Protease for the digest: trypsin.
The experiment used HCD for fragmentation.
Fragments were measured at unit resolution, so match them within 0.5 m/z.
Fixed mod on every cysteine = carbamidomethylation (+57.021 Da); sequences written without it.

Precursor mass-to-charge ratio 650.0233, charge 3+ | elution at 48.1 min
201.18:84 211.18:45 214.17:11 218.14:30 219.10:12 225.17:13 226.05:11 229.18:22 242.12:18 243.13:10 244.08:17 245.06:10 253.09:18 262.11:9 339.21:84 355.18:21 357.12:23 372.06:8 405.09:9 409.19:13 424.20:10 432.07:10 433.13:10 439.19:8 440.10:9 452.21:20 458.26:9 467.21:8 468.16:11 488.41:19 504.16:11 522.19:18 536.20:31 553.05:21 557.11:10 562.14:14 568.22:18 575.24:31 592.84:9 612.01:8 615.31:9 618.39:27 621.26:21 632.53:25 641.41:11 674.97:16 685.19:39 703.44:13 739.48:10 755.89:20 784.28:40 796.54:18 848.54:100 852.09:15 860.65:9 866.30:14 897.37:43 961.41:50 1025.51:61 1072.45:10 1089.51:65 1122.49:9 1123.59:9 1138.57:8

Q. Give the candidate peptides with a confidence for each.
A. DLQNELIQQYKPFIAK 99%

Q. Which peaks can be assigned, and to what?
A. 218.14 -> y2 +AK, 575.24 -> y5 +PFI, 703.44 -> y6 +K, 1122.49 -> y9 +QQY, 562.14 -> y9^2+, 618.39 -> y10^2+ +I, 674.97 -> y11^2+ +L, 739.48 -> y12^2+ +E, 796.54 -> y13^2+ +N, 860.65 -> y14^2+ +Q, 612.01 -> y15^3+ +L, 229.18 -> b2 +DL, 357.12 -> b3 +Q, 848.54 -> y7-H2O, 339.21 -> b3-H2O, 201.18 -> a2, 866.30 -> y7 or b14^2+

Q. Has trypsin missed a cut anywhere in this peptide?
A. The peptide contains none.

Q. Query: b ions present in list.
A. b2 and b3.

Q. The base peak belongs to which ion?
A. For m/z 848.54, the assignment is y7-H2O: the last 7 residues (YKPFIAK), charge 1+ after loss of water.

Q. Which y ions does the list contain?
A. y2, y5, y6, y9, y10, y11, y12, y13, y14 and y15.